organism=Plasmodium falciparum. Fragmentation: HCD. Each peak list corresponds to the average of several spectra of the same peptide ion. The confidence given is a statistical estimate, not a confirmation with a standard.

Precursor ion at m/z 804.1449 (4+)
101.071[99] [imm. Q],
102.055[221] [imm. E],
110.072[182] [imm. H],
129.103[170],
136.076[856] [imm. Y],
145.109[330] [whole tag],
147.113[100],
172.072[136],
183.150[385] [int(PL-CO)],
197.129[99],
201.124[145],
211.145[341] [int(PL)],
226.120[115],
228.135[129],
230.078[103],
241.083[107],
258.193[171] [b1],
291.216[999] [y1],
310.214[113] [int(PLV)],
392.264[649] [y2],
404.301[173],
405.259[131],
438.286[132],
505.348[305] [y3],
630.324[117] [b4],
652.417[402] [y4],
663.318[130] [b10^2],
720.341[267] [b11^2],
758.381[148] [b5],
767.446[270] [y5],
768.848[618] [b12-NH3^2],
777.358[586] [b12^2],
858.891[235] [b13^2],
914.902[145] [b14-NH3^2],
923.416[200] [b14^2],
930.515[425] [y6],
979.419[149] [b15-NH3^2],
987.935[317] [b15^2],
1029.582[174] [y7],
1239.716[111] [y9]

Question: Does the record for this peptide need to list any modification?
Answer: Yes, report an iTRAQ 4-plex tag on the N-terminus and an iTRAQ 4-plex tag on K24.

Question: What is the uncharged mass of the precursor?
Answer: Applying (m/z − 1.00728) × 4 yields 3212.550 Da.

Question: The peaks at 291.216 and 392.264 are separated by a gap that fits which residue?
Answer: Observed 101.048, residue mass 101.048, matched to threonine (T).

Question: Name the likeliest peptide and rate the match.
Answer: [iTRAQ4plex]-INEEQHNTTNNNYEEPLVYDFLTK[iTRAQ4plex]
Confidence in the match: near certain, 99%